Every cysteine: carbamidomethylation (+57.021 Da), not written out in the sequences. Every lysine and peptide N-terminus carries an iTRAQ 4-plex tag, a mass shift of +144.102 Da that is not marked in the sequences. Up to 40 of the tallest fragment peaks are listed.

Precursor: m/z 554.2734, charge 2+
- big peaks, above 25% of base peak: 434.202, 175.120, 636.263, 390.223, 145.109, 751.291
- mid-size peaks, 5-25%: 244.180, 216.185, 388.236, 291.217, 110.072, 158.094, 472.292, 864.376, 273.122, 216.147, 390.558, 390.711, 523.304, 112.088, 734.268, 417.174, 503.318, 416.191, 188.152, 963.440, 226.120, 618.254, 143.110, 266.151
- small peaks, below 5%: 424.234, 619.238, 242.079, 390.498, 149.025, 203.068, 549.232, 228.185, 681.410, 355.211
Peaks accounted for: 175.120 -> y1 +R, 434.202 -> y4 +GSD, 549.232 -> y5 +D, 636.263 -> y6 +S, 751.291 -> y7 +D, 864.376 -> y8 +L, 244.180 -> b1 +V, 472.292 -> b3 +LD, 158.094 -> y1-NH3, 273.122 -> y2-NH3, 416.191 -> y4-H2O, 417.174 -> y4-NH3, 618.254 -> y6-H2O, 619.238 -> y6-NH3, 734.268 -> y7-NH3, 216.185 -> a1, 203.068 -> internal-DS, 112.088 -> immonium R-NH3, 145.109 -> whole tag
Likeliest peptide: VLDSDGSDR, probability 0.99
Modified residues: only the fixed ones | Calculated monoisotopic mass: 1106.5326 Da | Matched intensity: 69% | Bonds covered: 6 of 8 | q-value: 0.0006 | Protein match: BAR/IMD domain-containing adapter protein 2 (BAIAP2, Q9UQB8) | Residues: 434-442 | Measured neutral mass: 1106.532 Da

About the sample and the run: The origin of the sample is Homo sapiens. Sample conditions: strain: HCT116; material: cells; extract: IMAC phosphopeptide enrichment; itraq mix: metastatic clone (116, 117) and non-metastatic parent clone (114, 115). The digesting enzyme was trypsin. Spectra were acquired on LTQ Orbitrap Velos.